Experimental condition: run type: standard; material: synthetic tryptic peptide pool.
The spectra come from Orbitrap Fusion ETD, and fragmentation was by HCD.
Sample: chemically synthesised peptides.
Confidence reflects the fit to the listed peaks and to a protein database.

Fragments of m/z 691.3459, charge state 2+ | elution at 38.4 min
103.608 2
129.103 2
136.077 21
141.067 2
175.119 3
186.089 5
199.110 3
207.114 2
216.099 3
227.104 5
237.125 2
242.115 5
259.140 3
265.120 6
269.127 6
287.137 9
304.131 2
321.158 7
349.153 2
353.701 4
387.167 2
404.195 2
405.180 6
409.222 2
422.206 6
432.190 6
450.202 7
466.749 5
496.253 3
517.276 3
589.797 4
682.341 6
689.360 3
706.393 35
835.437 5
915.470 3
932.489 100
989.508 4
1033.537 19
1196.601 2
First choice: GGAYTPEPLSSFR
Probability: 99%
Not ruled out: none
Chemical formula: C62H92N16O20
Theoretical neutral mass: 1380.6674 Da
Precursor error: +7.1 ppm
Matched intensity: 85%
Backbone bonds with an ion: 8 of 12
Labelled peaks:
103.608 2 unassigned
129.103 2 unassigned
136.077 21 Imm-Y
141.067 2 unassigned
175.119 3 y(1)
186.089 5 b(3)
199.110 3 int TP
207.114 2 unassigned
216.099 3 unassigned
227.104 5 int PE
237.125 2 int YT-CO
242.115 5 unassigned
259.140 3 unassigned
265.120 6 int YT
269.127 6 unassigned
287.137 9 unassigned
304.131 2 unassigned
321.158 7 a(4)
349.153 2 b(4)
353.701 4 y(6)++
387.167 2 unassigned
404.195 2 unassigned
405.180 6 unassigned
409.222 2 y(3)
422.206 6 a(5)
432.190 6 b(5)-H2O
450.202 7 b(5)
466.749 5 y(8)++
496.253 3 y(4)
517.276 3 y(9)++
589.797 4 y(10)-H2O++
682.341 6 precursor-H2O++
689.360 3 y(6)-NH3
706.393 35 y(6)
835.437 5 y(7)
915.470 3 y(8)-NH3
932.489 100 y(8)
989.508 4 unassigned
1033.537 19 y(9)
1196.601 2 y(10)